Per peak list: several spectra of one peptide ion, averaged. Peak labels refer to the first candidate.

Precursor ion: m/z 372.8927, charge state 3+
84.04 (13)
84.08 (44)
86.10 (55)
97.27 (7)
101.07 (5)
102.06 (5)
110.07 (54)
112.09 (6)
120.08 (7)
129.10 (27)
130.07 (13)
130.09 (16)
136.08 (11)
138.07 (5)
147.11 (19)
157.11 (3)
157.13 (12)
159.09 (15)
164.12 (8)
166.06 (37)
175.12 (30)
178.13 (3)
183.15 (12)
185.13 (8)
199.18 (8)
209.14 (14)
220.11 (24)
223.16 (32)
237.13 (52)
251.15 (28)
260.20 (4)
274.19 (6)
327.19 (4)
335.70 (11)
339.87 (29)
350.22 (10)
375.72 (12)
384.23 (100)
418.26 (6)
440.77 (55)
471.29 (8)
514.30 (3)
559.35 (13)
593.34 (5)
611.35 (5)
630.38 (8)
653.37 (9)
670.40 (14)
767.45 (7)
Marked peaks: 175.12 = y1 +R, 670.40 = y5, 335.70 = y5++, 767.45 = y6 +P, 384.23 = y6++, 440.77 = y7++ +L, 339.87 = y8+++ +H, 237.13 = b2 +VH, 350.22 = b3 +L, 157.11 = y1-H2O, 653.37 = y5-NH3, 327.19 = y5-NH3++, 375.72 = y6-NH3++, 209.14 = a2, 223.16 = int. HL-CO, 251.15 = int. HL, 593.34 = int. PPLRE, 84.04 = imm(E-H2O), 86.10 = imm(L/I), 102.06 = imm(E), 110.07 = imm(H), 112.09 = imm(R-NH3)
Call: VHLPPLRER (very high)
Mods: none | Protein match: DNA-binding transcriptional regulator NtrC (glnG, P0AFB8) | Position in protein: 306-314 | Taxon: Escherichia coli | Order taken from the database: P5-E8

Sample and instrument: Sample source (organism): Escherichia coli. Fragmentation type: HCD.